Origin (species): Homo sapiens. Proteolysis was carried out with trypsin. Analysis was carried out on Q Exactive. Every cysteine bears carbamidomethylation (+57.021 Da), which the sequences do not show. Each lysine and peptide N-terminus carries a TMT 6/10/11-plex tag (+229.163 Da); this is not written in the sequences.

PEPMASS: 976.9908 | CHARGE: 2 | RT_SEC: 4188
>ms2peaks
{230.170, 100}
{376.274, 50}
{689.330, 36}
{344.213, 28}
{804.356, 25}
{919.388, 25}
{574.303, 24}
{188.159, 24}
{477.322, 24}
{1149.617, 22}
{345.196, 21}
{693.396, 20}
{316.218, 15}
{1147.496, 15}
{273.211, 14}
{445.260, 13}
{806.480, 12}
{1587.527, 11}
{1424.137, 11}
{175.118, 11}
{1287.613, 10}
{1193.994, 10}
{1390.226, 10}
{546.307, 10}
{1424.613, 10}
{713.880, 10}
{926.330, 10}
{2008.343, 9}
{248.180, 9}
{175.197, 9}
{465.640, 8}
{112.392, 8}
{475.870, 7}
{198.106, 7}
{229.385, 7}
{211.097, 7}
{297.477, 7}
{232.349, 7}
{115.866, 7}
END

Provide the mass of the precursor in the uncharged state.
The neutral mass is 1951.967 Da, from (m/z − 1.00728) × 2.

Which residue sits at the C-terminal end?
Lysine, K.

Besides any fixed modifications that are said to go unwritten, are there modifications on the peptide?
Yes, it is modified: deamidation on N4 and deamidation on N5.

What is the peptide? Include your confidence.
NTEN[+0.9840]N[+0.9840]DVEISETK
Match confidence: 99%
Close rivals: none in contention

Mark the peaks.
230.170 (tag ion); 376.274 (y1+); 689.330 (b4+); 344.213 (b1+); 804.356 (b5+); 919.388 (b6+); 574.303 (b3+); 477.322 (y2+); 1149.617 (y8+); 693.396 (y4+); 316.218 (a1+); 1147.496 (b8+); 445.260 (b2+); 806.480 (y5+); 546.307 (a3+)

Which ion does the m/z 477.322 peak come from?
What appears at m/z 477.322 is y2+, namely the last 2 residues (TK), charge 1+.

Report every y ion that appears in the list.
y1, y2, y4, y5 and y8.

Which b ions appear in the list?
b1, b2, b3, b4, b5, b6 and b8.